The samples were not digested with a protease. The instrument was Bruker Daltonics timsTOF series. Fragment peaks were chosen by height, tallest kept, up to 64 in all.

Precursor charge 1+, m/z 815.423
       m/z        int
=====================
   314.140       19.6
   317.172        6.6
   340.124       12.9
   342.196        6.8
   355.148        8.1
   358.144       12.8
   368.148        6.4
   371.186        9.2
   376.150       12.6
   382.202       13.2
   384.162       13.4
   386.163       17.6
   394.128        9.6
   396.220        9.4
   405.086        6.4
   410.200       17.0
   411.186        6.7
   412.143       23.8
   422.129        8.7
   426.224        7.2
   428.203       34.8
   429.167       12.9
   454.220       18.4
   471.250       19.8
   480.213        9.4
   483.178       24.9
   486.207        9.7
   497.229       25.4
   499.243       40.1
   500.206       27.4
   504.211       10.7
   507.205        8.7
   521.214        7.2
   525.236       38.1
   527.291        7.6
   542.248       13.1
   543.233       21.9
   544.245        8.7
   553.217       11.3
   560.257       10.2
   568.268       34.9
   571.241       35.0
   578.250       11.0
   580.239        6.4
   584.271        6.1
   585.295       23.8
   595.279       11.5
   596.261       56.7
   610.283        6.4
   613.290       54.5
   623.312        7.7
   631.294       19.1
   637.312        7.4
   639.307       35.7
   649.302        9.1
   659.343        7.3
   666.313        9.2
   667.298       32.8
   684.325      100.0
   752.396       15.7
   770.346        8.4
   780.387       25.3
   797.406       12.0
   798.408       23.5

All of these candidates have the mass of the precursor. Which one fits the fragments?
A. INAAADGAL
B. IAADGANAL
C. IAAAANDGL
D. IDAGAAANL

B. Number of matched b and y ions: 2 for A, 8 for B, 3 for C and 4 for D.

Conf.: very high
Peaks accounted for:
- 314.140: int GANA
- 317.172: y3
- 371.186: b4
- 410.200: b5-H2O
- 428.203: b5
- 471.250: a6
- 499.243: b6
- 542.248: y6-H2O
- 543.233: y6-NH3
- 544.245: y6-NH3 iso1
- 560.257: y6
- 585.295: a7
- 595.279: b7-H2O
- 596.261: b7-NH3
- 613.290: b7
- 631.294: y7
- 666.313: b8-H2O
- 667.298: b8-NH3
- 684.325: b8
- 797.406: precursor-H2O
- 798.408: precursor-NH3